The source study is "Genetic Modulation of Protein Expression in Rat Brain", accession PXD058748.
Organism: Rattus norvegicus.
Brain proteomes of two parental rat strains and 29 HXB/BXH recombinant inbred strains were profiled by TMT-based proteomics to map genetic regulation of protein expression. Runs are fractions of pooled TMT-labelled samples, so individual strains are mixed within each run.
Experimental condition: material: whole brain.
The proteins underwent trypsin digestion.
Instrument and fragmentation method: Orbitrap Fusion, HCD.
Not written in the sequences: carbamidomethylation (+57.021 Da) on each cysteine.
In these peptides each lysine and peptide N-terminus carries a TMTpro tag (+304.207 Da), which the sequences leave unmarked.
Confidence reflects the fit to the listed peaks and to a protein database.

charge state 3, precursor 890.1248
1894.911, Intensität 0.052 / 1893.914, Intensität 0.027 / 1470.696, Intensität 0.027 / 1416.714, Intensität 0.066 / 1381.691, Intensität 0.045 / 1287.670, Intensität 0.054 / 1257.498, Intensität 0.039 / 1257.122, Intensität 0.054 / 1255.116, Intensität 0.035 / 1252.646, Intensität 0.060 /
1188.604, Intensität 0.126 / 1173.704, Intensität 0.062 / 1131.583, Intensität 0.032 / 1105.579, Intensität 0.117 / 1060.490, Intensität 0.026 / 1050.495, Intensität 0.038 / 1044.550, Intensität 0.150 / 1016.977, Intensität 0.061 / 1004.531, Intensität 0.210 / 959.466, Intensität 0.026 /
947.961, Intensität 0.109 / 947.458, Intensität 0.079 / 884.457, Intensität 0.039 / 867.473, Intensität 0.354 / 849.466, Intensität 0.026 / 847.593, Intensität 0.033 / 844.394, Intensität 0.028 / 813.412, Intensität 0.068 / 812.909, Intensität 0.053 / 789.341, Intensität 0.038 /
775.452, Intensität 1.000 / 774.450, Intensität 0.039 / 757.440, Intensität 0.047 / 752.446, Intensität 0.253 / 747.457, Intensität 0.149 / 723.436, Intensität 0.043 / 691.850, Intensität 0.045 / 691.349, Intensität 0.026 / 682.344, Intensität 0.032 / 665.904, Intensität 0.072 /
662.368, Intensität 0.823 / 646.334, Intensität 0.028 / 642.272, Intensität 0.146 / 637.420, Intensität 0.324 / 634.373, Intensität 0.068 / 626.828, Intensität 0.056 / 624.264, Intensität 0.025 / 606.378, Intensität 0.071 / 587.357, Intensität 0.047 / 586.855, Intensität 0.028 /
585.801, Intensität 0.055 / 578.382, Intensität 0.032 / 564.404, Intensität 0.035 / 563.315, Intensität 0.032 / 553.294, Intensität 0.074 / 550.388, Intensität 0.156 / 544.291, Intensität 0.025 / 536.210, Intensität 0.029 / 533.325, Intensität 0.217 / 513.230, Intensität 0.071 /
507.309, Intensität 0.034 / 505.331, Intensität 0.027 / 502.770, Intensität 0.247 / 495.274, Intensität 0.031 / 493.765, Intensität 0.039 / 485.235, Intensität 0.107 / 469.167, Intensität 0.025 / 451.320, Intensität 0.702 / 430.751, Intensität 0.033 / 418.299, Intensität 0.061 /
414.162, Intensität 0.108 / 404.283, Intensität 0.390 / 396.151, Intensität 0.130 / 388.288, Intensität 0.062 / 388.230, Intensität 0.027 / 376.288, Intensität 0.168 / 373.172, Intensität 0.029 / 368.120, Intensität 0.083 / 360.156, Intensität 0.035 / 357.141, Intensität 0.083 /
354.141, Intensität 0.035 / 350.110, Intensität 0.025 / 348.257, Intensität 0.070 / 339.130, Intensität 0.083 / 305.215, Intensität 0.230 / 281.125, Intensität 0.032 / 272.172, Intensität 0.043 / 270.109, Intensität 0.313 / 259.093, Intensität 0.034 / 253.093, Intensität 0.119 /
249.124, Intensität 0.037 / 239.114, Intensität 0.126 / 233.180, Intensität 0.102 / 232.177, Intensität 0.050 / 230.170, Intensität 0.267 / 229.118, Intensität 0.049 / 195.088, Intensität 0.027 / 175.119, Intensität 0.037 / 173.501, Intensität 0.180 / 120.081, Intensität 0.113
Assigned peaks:
775.45 → b4
662.37 → b3
451.32 → y1
404.28 → b1
867.47 → y5
637.42 → y3
270.11 → internal PGD
752.45 → y4
502.77 → y6^2
305.22 → cleaved tag
533.33 → b2
1004.53 → y6
376.29 → a1
550.39 → y2
1044.55 → b7
747.46 → a4
1188.60 → b9
239.11 → internal TH
253.09 → internal HD
1105.58 → y7
120.08 → immonium F
947.96 → y15^2 isotope
414.16 → internal PGDSG
368.12 → internal HDD
357.14 → internal PGDS
947.46 → y15^2
553.29 → y7^2
513.23 → internal PGDSGV
634.37 → a3
813.41 → y12^2 isotope
1416.71 → b11
1252.65 → y8
626.83 → y8^2
1287.67 → b10
812.91 → y12^2
1894.91 → y15 isotope
229.12 → internal VE
757.44 → b4-H2O
1381.69 → y9
493.77 → y6-H2O^2
249.12 → internal FT
354.14 → internal THD
259.09 → internal EE
682.34 → y9-H2O^2
1131.58 → b8
373.17 → internal SGVE
1893.91 → y15
505.33 → a2
691.35 → y9^2
849.47 → y5-H2O
544.29 → y7-H2O^2
469.17 → internal THDD
Best match: VEELPGDSGVEFTHDDSVK, 99%
Modifications: only the fixed ones
Elemental formula: C104[13C]14H184N24[15N]4O41
Precursor error: +0.0 ppm
Backbone bonds with an ion: 16 of 18
From protein: F-box protein 2 (Fbxo2, A0A8I6A9Y7)
Precursor neutral mass: 2667.353 Da
Residues whose order the peaks leave open: P5-D7